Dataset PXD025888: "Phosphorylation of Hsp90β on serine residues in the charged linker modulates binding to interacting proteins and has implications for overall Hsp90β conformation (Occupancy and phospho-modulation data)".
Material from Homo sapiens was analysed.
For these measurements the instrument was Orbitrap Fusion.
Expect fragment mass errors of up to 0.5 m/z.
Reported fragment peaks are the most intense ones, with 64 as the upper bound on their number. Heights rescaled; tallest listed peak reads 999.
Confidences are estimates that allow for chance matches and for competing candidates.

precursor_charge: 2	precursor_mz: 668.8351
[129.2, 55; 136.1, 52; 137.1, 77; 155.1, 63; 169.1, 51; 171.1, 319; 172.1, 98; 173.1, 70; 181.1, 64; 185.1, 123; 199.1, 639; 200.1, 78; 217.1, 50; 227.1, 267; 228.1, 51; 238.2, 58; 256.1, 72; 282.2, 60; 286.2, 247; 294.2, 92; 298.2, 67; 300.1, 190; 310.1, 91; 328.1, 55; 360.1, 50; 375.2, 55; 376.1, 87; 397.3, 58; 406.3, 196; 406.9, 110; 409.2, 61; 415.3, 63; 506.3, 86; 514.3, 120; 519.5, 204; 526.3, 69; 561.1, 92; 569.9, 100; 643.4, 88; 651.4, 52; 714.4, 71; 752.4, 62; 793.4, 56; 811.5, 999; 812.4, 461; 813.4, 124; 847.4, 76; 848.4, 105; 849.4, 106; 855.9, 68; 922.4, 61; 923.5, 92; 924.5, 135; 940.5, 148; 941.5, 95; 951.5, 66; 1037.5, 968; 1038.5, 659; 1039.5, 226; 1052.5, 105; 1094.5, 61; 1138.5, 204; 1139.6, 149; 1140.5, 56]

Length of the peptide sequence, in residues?
Residues: 12.

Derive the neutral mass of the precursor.
1335.656 Da, where the mass equals 2 times (m/z − 1.00728).

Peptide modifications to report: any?
Yes, report a heavy SILAC label on R12.

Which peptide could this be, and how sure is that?
#1 TPTPEPAEVETR[Label:13C(6)15N(4)]	confident

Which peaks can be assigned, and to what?
a2 at 171.1 | b2-18 at 181.1 | y1 at 185.1 | b2 at 199.1 | b3-18 at 282.2 | y2 at 286.2 | b3 at 300.1 | y7(2+) at 406.3 | y3 at 415.3 | y4 at 514.3 | y9(2+) at 519.5 | b5 at 526.3 | y10(2+) at 569.9 | y5 at 643.4 | y6 at 714.4 | y7-18 at 793.4 | y7 at 811.5 | y7 M+1 at 812.4 | y8-17 at 923.5 | y8 at 940.5 | y8 M+1 at 941.5 | y9 at 1037.5 | y9 M+1 at 1038.5 | y10 at 1138.5 | y10 M+1 at 1139.6